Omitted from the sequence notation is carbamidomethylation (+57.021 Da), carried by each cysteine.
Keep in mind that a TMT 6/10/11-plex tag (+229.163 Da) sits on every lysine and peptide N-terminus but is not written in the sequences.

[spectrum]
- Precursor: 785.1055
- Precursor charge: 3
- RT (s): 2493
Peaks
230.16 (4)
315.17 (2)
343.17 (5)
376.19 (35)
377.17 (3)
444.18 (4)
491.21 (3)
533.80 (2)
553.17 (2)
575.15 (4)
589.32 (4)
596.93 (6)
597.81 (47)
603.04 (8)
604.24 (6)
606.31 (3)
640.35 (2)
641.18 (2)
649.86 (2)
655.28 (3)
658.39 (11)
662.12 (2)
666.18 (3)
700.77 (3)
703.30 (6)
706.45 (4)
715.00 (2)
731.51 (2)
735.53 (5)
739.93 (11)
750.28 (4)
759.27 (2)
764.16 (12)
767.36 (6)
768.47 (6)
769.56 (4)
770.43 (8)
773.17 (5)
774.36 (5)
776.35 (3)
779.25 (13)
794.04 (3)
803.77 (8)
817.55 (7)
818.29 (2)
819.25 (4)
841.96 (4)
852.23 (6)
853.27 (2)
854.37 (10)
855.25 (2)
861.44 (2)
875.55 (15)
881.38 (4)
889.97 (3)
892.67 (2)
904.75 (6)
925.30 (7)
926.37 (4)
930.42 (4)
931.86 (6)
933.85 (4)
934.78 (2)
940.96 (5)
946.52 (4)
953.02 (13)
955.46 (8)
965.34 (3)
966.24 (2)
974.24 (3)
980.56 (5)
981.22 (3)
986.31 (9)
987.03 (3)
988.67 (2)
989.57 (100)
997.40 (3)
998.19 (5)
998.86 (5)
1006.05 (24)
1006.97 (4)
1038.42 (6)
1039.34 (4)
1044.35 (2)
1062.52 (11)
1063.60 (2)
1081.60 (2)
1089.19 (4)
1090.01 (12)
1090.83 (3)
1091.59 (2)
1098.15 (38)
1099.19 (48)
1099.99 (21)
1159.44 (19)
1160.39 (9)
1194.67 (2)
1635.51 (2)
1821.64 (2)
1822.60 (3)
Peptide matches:
* LTMQNLNDRLASYLDK - likely, 75%
* ITMQNLNDRLASYLDK - unlikely, 25%
Leucine and isoleucine cannot be told apart here.
Peaks accounted for under the best match:
y1 376.19
y2 491.21
y4 767.36
y5 854.37
y6 925.30
y7 1038.42
y8 1194.67
y8++ 597.81
y9++ 655.28
y13++ 889.97
y14++ 955.46
y15++ 1006.05
b1 343.17
b2 444.18
b3 575.15
b4 703.30
b6 930.42
b7 1044.35
b8 1159.44
b9++ 658.39
b10++ 715.00
b12++ 794.04
b13++ 875.55
b15++ 989.57
a1 315.17
parent-H2O+++ 779.25
y1 13C 377.17
y5 13C 855.25
y6 13C 926.37
y7 13C 1039.34
b8 13C 1160.39

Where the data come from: Sample: Homo sapiens. Cleavage enzyme: trypsin. The instrument was Orbitrap Fusion Lumos, and the fragmentation method was CID. Fragment masses are of low resolution, good to about 0.5 m/z.